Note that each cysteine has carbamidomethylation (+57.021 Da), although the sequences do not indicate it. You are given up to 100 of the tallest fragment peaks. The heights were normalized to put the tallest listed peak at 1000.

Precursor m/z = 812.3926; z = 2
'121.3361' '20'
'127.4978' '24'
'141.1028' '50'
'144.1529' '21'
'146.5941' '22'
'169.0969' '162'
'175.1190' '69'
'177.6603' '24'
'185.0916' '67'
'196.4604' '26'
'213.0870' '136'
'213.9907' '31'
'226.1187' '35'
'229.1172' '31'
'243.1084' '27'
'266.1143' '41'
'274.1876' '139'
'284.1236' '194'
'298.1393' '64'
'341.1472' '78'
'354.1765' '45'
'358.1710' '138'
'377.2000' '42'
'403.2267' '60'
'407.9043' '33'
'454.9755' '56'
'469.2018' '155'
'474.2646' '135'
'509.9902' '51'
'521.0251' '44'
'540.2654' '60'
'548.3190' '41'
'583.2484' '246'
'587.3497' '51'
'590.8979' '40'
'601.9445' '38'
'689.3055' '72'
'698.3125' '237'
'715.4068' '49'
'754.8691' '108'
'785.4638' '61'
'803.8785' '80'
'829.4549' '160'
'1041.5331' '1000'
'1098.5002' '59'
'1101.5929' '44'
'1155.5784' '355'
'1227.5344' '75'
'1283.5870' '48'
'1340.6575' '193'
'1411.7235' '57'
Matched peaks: 175.1190 -> y1 +R; 274.1876 -> y2 +V; 403.2267 -> y3 +E; 474.2646 -> y4 +A; 587.3497 -> y5 +L; 715.4068 -> y6 +Q; 829.4549 -> y7 +N; 1041.5331 -> y9 +PD; 1155.5784 -> y10 +N; 1340.6575 -> y12 +GQ; 754.8691 -> y14++ +PA; 213.0870 -> b2 +DP; 284.1236 -> b3 +A; 341.1472 -> b4 +G; 469.2018 -> b5 +Q; 583.2484 -> b6 +N; 266.1143 -> b3-H2O; 185.0916 -> a2; 803.8785 -> precursor-NH3++; 141.1028 -> int. PA-CO; 169.0969 -> int. PA; 226.1187 -> int. PAG; 229.1172 -> int. EV; 243.1084 -> int. QN; 354.1765 -> int. PAGQ
Leading candidate: DPAGQNPDNQLAEVR
Certainty: 99%
Mods: none
Formula: C66H106N22O26
Theoretical neutral mass: 1622.7649 Da
Matched intensity: 72%
From protein: Melatonin-related receptor (GPR50, Q13585)
Protein positions: 220-234
Observed mass: 1622.771 Da

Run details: This one is from Homo sapiens. The digest was prepared with trypsin. Tandem mass spectra were obtained by HCD.